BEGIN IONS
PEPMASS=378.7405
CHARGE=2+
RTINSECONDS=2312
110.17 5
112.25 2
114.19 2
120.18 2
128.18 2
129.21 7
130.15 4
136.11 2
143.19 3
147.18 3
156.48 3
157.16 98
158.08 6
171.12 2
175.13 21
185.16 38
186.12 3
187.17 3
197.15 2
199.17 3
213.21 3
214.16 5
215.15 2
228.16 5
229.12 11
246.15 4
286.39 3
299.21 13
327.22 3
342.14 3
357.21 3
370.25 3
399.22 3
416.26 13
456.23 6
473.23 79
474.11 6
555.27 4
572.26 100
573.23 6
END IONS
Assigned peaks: 157.16 = a2, 175.13 = y1, 185.16 = b2, 228.16 = y2-H2O, 229.12 = y2-NH3, 246.15 = y2, 399.22 = y4-NH3, 416.26 = y4, 456.23 = y5-NH3, 473.23 = y5, 474.11 = y5 13C, 572.26 = y6, 573.23 = y6 13C
Leading candidate: AIVGGIAR 99%
Molecular formula: C33H61N11O9
Theoretical neutral mass: 755.4654 Da
Precursor mass error: +1.4 ppm
Matched intensity: 80%
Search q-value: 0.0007
Measured neutral mass: 755.466 Da
Residues the ladder does not order: A1-I2, G5-I6

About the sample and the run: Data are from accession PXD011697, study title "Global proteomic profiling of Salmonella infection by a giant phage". The sample was obtained from Salmonella phage SPN3US. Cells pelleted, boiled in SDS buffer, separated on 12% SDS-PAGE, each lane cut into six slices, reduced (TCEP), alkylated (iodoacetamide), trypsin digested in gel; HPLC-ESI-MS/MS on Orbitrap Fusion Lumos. Experimental condition: material: cells; medium: M9CA medium with glucose. The protease used was trypsin. Data were collected on Orbitrap Fusion Lumos. MS2 resolution: low (0.5 m/z tolerance).